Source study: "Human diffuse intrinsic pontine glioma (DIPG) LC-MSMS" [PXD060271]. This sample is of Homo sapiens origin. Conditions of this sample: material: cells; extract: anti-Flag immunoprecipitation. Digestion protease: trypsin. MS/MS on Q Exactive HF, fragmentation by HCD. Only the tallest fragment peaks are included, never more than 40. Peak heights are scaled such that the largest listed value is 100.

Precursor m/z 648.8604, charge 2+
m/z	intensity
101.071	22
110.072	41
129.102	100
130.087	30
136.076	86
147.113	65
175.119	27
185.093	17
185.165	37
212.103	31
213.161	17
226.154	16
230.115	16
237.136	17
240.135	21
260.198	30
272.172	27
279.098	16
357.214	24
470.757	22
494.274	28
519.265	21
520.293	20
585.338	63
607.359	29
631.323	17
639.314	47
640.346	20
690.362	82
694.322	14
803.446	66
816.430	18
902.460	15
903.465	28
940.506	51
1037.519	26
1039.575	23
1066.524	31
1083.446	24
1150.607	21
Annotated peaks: y1 +K 147.113, y2 +L 260.198, y7 690.362, y8 +L 803.446, y9 +H 940.506, y9 2+ 470.757, y10 +V 1039.575, y10 2+ 520.293, b3 +KEV 357.214, b4 +H 494.274, b5 +L 607.359, b10 1037.519, b10 2+ 519.265, b11 +L 1150.607, y1-H2O 129.102, y1-NH3 130.087, b2-H2O 240.135, prec-NH3 2+ 640.346, int. VH 237.136, immonium H 110.072
Call: KEVHLGAC(+71.04)GALK
Match probability: 0.70